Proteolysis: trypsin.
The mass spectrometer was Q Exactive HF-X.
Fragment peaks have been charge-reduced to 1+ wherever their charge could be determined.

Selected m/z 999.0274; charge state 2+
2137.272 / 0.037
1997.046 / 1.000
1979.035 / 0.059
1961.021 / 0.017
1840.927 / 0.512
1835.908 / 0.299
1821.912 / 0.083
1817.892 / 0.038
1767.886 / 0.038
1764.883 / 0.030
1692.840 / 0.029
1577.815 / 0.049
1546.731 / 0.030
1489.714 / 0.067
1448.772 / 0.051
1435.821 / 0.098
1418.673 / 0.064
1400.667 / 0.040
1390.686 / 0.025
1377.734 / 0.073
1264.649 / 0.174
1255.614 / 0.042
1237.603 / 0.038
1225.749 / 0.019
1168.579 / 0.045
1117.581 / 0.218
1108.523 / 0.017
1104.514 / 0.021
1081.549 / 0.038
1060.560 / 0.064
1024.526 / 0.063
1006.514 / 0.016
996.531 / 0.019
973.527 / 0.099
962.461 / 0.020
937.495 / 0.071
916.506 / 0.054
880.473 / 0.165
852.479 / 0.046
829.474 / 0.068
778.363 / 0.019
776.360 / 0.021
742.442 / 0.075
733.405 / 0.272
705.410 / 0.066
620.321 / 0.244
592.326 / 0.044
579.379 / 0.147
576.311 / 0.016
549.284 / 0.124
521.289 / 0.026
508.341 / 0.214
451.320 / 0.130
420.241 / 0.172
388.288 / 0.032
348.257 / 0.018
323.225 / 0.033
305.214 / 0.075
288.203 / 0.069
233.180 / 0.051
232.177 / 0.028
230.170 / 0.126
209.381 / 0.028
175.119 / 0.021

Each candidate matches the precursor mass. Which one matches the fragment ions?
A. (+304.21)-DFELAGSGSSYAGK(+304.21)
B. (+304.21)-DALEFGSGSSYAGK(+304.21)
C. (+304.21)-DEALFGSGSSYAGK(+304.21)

C
Matched b and y ions by option: 20 for A, 22 for B and 26 for C.

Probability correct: 99%
Labelled peaks: 451.320: y1 | 508.341: y2 | 579.379: y3 | 742.442: y4 | 829.474: y5 | 916.506: y6 | 973.527: y7 | 1060.560: y8 | 1117.581: y9 | 1264.649: y10 | 1377.734: y11 | 1448.772: y12 | 1577.815: y13 | 420.241: b1 | 549.284: b2 | 620.321: b3 | 733.405: b4 | 880.473: b5 | 937.495: b6 | 1024.526: b7 | 1081.549: b8 | 1168.579: b9 | 1255.614: b10 | 1418.673: b11 | 1489.714: b12 | 1546.731: b13 | 1006.514: b7-H2O | 1237.603: b10-H2O | 1400.667: b11-H2O | 521.289: a2 | 592.326: a3 | 705.410: a4 | 852.479: a5 | 996.531: a7 | 1390.686: a11 | 1997.046: p | 305.214: whole tag